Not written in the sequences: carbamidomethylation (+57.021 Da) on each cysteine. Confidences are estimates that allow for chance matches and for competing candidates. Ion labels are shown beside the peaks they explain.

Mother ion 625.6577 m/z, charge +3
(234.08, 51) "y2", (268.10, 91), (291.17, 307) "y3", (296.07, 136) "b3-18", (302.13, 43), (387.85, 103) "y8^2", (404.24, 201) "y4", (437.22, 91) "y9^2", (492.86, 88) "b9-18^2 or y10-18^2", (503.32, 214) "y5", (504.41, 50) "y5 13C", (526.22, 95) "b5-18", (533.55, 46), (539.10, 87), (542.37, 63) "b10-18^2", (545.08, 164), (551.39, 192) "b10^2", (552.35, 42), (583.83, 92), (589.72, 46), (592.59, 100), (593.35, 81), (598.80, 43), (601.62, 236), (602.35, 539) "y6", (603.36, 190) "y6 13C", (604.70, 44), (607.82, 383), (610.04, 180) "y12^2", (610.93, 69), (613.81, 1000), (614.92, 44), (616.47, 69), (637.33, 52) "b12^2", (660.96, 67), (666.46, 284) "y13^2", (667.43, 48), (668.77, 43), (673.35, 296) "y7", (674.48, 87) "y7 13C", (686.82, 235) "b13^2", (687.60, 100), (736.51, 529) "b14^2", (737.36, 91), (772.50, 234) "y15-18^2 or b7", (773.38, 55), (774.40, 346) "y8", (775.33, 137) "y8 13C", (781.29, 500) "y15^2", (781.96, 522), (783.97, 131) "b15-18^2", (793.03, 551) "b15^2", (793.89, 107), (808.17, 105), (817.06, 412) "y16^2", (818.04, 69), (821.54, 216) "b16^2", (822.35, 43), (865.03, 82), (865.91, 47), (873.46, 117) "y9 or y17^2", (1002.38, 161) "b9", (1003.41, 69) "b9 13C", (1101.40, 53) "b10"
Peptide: ELAN(+0.98)DLDTEVTAVVLGSK
Match probability: 0.95
Mods: deamidation on N4 | Elemental formula: C80H135N19O32 | Precursor mass error: -0.4 ppm | Backbone bonds with an ion: 12 of 17 | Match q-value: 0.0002 | Protein match: Electron transfer flavoprotein subunit alpha (B2M23_01170, A0A0U3GD27) | Organism: Eubacterium limosum | Neutral mass: 1873.951 Da | Residues the ladder does not order: E1-L2, N4-D5, D7-E9, S17-K18

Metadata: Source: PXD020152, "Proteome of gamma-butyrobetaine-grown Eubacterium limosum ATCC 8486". The origin of the sample is Eubacterium limosum. Enzyme: trypsin. Measured on Orbitrap Fusion. MS2 resolution: low (0.5 m/z tolerance).